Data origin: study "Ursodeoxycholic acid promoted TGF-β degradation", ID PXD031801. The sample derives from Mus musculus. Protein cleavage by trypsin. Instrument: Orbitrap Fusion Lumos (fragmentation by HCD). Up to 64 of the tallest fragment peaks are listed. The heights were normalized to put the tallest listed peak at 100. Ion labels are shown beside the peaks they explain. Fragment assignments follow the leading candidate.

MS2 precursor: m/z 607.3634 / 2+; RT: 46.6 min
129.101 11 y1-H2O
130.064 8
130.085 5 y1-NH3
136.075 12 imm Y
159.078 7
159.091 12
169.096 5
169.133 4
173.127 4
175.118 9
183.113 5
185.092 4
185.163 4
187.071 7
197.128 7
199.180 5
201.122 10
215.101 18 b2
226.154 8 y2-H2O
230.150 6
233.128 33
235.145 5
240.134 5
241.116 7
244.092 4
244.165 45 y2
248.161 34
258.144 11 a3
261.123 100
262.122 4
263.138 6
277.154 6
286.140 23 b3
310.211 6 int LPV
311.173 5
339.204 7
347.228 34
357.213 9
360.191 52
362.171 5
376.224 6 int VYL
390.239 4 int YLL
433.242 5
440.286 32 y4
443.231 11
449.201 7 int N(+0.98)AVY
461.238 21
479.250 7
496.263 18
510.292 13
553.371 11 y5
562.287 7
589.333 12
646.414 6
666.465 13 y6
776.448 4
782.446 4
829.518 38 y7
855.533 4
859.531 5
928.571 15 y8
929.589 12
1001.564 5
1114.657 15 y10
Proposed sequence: VN(+0.98)AVYLLPVPK
Estimated confidence: 99%
Modified residues: deamidation on N2
Monoisotopic mass: 1212.7118 Da
Precursor error: +0.4 ppm
Bond coverage: 8 of 10
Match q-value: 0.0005
Source protein: Probable helicase with zinc finger domain (Helz, Q6DFV5)
Position in protein: 531-541
Observed mass: 1212.712 Da
Residues the ladder does not order: P8-V9, P10-K11